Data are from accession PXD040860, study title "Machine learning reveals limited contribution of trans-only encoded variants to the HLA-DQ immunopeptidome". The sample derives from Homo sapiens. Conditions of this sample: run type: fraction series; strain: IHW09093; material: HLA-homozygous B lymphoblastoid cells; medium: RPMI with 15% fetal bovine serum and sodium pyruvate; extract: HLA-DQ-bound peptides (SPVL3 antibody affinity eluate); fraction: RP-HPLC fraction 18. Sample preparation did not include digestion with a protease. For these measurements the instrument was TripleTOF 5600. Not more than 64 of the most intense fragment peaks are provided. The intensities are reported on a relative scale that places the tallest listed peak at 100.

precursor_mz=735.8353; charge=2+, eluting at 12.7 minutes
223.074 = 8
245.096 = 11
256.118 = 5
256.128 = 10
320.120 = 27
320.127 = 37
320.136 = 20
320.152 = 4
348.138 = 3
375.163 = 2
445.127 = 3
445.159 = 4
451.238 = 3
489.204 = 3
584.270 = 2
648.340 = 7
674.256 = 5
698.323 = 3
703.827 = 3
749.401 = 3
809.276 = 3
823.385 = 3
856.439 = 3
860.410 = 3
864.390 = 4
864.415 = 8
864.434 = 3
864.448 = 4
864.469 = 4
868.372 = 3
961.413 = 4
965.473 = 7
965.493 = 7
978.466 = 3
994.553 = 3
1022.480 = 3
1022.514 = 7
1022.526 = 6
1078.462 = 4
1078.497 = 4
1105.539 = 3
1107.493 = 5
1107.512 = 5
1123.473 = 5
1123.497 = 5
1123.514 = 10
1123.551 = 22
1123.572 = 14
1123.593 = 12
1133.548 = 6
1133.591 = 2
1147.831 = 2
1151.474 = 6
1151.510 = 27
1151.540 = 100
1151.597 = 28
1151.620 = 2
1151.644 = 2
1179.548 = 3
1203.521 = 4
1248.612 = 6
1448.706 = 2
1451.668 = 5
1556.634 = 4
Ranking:
- GSFTVRTDTGEPM(ox)G, 99%
Molecular formula: C60H95N17O24S
Calculated monoisotopic mass: 1469.6457 Da
Bonds covered: 10 of 13
From protein: Heat shock protein HSP 90-alpha (HSP90AA1, P07900)
Location: 168-181
Measured neutral mass: 1469.656 Da
Order taken from the database: G1-F3, V5-R6
Peak assignments: 1151.540 [b11], 320.127 [y3], 1123.551 [a11], 256.128 [y3-CH4SO], 223.074 [y2], 864.415 [b8], 965.473 [b9], 648.340 [b6], 1248.612 [b12], 1133.548 [b11-H2O], 961.413 [y9-H2O], 1078.497 [y10], 1179.548 [y11], 1022.480 [b10], 698.323 [b13++], 749.401 [b7], 703.827 [prec-CH4SO++], 375.163 [b4-H2O]